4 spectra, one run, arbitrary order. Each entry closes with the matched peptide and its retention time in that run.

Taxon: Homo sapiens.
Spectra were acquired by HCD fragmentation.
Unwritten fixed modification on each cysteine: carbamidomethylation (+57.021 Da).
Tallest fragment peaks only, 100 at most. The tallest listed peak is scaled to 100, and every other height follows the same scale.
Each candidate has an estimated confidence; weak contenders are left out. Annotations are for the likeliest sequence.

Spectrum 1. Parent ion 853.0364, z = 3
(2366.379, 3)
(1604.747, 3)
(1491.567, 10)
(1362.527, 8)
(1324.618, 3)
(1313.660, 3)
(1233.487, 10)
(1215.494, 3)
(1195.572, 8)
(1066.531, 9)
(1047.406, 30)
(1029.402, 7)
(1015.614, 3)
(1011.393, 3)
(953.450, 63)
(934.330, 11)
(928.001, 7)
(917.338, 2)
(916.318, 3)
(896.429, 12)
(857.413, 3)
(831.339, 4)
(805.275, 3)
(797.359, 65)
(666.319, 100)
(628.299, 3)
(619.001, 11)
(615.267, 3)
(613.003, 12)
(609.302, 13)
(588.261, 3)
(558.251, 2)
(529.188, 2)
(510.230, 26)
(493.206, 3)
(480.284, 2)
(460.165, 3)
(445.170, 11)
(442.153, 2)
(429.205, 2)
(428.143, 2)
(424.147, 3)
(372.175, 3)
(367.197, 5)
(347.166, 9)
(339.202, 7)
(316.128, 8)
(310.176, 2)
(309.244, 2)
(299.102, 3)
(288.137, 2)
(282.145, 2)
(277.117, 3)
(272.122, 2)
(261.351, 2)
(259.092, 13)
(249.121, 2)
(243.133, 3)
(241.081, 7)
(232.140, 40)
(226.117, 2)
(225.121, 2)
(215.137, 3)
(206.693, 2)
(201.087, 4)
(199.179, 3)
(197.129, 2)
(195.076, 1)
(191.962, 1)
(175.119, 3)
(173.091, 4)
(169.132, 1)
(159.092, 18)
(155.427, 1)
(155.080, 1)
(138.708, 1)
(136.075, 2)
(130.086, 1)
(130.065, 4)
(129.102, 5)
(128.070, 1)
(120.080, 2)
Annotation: 175.119 is y1; 232.140 is y2; 347.166 is y3; 510.230 is y4; 609.302 is y5; 666.319 is y6; 797.359 is y7; 896.429 is y8; 953.450 is y9; 1066.531 is y10; 1195.572 is y11; 1324.618 is y12; 460.165 is b5; 805.275 is b8; 934.330 is b9; 1047.406 is b10; 1233.487 is b11; 1362.527 is b12; 1491.567 is b13; 493.206 is y4-NH3; 442.153 is b5-H2O; 529.188 is b6-H2O; 916.318 is b9-H2O; 1029.402 is b10-H2O; 215.137 is EI-CO internal; 225.121 is EI-H2O internal; 241.081 is EE-H2O internal; 243.133 is EI internal; 259.092 is EE internal; 288.137 is GVM internal; 316.128 is WE internal; 372.175 is EEI internal; 445.170 is WEE internal; 558.251 is EEIW internal; 136.075 is imm(Y); 159.092 is imm(W)
Proposed sequence: EGDSASEEEIWEELGVMGVYDGR (secure)
RT (min): 54.9

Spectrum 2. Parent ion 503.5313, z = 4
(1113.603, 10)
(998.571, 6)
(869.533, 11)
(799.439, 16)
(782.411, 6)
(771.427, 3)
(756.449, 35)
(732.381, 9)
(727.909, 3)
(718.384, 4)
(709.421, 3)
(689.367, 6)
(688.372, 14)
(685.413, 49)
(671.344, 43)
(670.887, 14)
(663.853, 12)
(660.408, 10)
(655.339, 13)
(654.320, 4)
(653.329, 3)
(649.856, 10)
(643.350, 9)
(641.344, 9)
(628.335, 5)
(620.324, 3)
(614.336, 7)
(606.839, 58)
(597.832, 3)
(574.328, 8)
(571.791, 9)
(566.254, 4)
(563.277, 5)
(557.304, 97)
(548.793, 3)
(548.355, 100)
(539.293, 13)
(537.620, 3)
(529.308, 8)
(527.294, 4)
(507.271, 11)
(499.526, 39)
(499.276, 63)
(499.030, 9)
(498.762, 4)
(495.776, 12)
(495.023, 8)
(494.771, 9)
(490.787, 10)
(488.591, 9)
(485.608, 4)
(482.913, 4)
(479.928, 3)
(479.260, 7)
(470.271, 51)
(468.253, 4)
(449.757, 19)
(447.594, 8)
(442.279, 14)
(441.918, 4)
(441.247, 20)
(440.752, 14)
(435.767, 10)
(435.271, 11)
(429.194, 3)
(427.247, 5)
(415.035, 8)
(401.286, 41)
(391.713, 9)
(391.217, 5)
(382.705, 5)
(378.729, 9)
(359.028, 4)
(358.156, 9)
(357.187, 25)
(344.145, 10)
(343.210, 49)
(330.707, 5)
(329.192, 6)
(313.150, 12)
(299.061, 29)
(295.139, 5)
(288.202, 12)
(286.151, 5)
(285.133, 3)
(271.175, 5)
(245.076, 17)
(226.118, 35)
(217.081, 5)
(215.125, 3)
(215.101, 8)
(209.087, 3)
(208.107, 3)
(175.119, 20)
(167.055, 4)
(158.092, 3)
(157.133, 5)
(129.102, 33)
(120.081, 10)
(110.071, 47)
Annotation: 175.119 is y1; 288.202 is y2; 401.286 is y3; 548.355 is y4; 685.413 is y5; 343.210 is y5^2+; 756.449 is y6; 378.729 is y6^2+; 869.533 is y7; 435.271 is y7^2+; 998.571 is y8; 1113.603 is y9; 606.839 is y10^2+; 670.887 is y11^2+; 447.594 is y11^3+; 727.909 is y12^2+; 485.608 is y12^3+; 771.427 is y13^2+; 286.151 is b2; 357.187 is b3; 470.271 is b4; 557.304 is b5; 671.344 is b6; 799.439 is b7; 449.757 is b8^2+; 507.271 is b9^2+; 571.791 is b10^2+; 628.335 is b11^2+; 663.853 is b12^2+; 732.381 is b13^2+; 488.591 is b13^3+; 158.092 is y1-NH3; 271.175 is y2-NH3; 490.787 is y8-H2O^2+; 548.793 is y9-NH3^2+; 597.832 is y10-H2O^2+; 539.293 is b5-H2O; 653.329 is b6-H2O; 654.320 is b6-NH3; 782.411 is b7-NH3; 391.217 is b7-H2O^2+; 391.713 is b7-NH3^2+; 440.752 is b8-H2O^2+; 441.247 is b8-NH3^2+; 498.762 is b9-NH3^2+; 563.277 is b10-NH3^2+; 655.339 is b12-NH3^2+; 329.192 is a3; 442.279 is a4; 529.308 is a5; 643.350 is a6; 499.030 is precursor-H2O^4+; 499.276 is precursor-NH3^4+; 215.101 is VD internal; 217.081 is DE-CO internal; 245.076 is DE internal; 285.133 is HF internal; 344.145 is VDE internal; 429.194 is DELA internal; 110.071 is imm(H); 120.081 is imm(F); 499.526 is precursor-NH3^4+ 13C
Proposed sequence: REALSNKVDELAHFLLR (secure)
RT (min): 52.2

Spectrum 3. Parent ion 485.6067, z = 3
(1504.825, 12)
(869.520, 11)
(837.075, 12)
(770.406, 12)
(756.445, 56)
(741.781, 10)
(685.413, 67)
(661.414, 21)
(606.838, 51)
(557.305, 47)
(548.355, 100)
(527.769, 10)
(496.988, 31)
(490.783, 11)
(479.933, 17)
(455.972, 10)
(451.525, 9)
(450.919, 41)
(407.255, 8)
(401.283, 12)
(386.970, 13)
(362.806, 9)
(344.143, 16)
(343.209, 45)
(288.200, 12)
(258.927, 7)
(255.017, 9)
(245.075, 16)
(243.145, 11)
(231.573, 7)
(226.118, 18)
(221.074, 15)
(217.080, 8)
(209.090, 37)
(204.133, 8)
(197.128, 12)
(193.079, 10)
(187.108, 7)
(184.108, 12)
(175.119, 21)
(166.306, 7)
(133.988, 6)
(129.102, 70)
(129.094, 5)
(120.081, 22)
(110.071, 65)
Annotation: 175.119 is y1; 288.200 is y2; 401.283 is y3; 548.355 is y4; 685.413 is y5; 343.209 is y5^2+; 756.445 is y6; 557.305 is y9^2+; 606.838 is y10^2+; 243.145 is b2; 770.406 is b7; 527.769 is b9^2+; 490.783 is y8-H2O^2+; 226.118 is b2-NH3; 479.933 is precursor-NH3^3+; 217.080 is DE-CO internal; 245.075 is DE internal; 344.143 is VDE internal; 110.071 is imm(H); 120.081 is imm(F)
Proposed sequence: NKVDELAHFLLR (secure)
RT (min): 55.1

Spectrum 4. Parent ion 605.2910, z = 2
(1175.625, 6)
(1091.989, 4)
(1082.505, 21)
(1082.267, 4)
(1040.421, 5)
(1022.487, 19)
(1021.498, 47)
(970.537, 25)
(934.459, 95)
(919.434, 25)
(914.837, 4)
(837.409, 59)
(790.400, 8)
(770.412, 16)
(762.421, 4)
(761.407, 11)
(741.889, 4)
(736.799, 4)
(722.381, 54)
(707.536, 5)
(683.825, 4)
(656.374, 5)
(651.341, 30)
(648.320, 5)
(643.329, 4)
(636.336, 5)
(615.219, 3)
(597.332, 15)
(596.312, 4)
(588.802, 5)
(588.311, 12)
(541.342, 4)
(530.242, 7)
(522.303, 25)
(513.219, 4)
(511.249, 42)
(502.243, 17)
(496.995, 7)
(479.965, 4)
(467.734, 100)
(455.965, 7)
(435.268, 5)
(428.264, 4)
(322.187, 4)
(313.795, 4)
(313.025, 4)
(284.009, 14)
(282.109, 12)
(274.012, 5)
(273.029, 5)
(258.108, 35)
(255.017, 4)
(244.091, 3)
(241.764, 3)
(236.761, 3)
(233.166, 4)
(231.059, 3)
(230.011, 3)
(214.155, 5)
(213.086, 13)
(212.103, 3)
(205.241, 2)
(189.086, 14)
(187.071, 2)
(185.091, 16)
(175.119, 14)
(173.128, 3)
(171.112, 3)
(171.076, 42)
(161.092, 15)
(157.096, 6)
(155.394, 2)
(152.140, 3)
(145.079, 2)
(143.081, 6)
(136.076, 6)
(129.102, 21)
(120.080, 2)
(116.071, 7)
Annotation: 175.119 is y1; 322.187 is y2; 435.268 is y3; 522.303 is y4; 651.341 is y5; 722.381 is y6; 837.409 is y7; 934.459 is y8; 467.734 is y8^2+; 1021.498 is y9; 511.249 is y9^2+; 189.086 is b2; 502.243 is y9-H2O^2+; 171.076 is b2-H2O; 258.108 is b3-H2O; 161.092 is a2; 157.096 is SP-CO internal; 185.091 is SP internal; 187.071 is DA internal; 213.086 is PD internal; 120.080 is imm(F)
Proposed sequence: STSPDAESLFR (secure)
RT (min): 38.5